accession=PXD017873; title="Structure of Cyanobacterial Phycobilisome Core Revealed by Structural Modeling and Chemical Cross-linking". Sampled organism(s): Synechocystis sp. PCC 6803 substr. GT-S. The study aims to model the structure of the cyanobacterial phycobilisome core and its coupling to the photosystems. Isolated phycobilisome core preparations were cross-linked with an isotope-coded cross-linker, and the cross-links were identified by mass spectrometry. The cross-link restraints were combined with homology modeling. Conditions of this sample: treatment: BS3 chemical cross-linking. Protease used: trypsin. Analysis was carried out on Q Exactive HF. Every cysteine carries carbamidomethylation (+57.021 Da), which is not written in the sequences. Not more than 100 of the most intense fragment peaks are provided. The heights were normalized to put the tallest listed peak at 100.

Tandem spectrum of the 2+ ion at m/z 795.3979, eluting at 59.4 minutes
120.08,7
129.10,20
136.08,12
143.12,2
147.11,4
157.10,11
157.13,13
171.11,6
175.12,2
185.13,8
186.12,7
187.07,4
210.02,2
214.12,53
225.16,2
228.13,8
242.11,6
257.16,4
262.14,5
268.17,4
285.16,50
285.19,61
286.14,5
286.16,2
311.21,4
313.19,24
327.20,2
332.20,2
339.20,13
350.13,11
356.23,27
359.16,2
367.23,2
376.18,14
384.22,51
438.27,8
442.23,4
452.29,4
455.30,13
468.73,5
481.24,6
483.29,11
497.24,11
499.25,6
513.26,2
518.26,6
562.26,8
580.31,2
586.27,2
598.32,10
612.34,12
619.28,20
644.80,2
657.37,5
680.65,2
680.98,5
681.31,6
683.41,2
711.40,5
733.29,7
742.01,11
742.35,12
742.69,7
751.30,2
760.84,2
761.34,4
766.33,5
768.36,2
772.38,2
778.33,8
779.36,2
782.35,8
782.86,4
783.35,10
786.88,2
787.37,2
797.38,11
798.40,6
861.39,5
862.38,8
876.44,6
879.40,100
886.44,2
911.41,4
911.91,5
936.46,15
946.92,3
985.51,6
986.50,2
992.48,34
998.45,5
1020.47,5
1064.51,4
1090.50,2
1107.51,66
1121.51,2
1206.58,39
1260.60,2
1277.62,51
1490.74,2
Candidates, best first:
1. VGGVAVDLPYGWNDK (high, 99%)
Modifications: none
Formula: C73H108N18O22
Mass error: -4.6 ppm
Bond coverage: 14 of 14
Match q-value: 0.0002
Source protein: NAD(P)H-quinone oxidoreductase subunit H (ndhH, P27724)
Protein positions: 161-175
Species: Synechocystis sp.
Neutral mass: 1588.781 Da
Peak identities: 147.11 is y1 | 262.14 is y2 | 376.18 is y3 | 562.26 is y4 | 619.28 is y5 | 782.35 is y6 | 879.40 is y7 | 992.48 is y8 | 1107.51 is y9 | 1206.58 is y10 | 1277.62 is y11 | 1490.74 is y14 | 157.10 is b2 | 214.12 is b3 | 313.19 is b4 | 384.22 is b5 | 483.29 is b6 | 598.32 is b7 | 711.40 is b8 | 359.16 is y3-NH3 | 861.39 is y7-H2O | 862.38 is y7-NH3 | 1260.60 is y11-NH3 | 580.31 is b7-H2O | 129.10 is a2 | 186.12 is a3 | 285.19 is a4 | 356.23 is a5 | 455.30 is a6 | 683.41 is a8 | 786.88 is parent-NH3^2 | 143.12 is internal-VA-CO | 171.11 is internal-VA | 228.13 is internal-GVA | 285.16 is internal-GGVA | 286.14 is internal-AVD | 327.20 is internal-GVAV | 733.29 is internal-PYGWND | 136.08 is immonium Y